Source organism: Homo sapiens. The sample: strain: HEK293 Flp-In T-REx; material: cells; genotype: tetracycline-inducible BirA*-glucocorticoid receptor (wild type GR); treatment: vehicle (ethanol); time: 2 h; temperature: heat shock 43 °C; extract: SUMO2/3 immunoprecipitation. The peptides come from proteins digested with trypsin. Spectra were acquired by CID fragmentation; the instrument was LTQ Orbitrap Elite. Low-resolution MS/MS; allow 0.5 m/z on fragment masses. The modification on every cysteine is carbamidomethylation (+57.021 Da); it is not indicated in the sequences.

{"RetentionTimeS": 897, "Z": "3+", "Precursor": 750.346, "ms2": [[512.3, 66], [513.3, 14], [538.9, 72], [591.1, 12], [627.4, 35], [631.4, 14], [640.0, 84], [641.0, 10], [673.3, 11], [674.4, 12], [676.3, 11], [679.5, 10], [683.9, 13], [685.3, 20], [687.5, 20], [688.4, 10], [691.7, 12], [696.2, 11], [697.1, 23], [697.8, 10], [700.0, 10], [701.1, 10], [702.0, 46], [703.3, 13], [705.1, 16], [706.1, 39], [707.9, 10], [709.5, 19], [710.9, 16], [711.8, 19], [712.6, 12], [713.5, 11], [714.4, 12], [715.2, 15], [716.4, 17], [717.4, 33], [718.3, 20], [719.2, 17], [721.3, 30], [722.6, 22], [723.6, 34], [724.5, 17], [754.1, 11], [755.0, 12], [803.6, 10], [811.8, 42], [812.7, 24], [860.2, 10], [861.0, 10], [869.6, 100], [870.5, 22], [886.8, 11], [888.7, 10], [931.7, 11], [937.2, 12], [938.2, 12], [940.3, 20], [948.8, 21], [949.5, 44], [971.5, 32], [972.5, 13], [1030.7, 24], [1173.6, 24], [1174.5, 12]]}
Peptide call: VPRPPEREDSDNDDDTHVR
Certainty: very high, 99%
Mods: none
Intensity explained: 42%
Bonds covered: 8 of 18
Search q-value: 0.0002
Taxon: Homo sapiens
Neutral mass: 2248.016 Da
Order not shown by the fragments: P2-E6, E8-D9, S10-D11, T16-R19
Peaks accounted for: y4 at 512.3 | y5 at 627.4 | y8 at 971.5 | y10 at 1173.6 | y12²⁺ at 709.5 | y18³⁺ at 717.4 | b6 at 676.3 | b9²⁺ at 538.9 | b11²⁺ at 640.0 | b12²⁺ at 697.1 | b14²⁺ at 811.8 | b15²⁺ at 869.6 | y4+i at 513.3 | y8+i at 972.5 | y10+i at 1174.5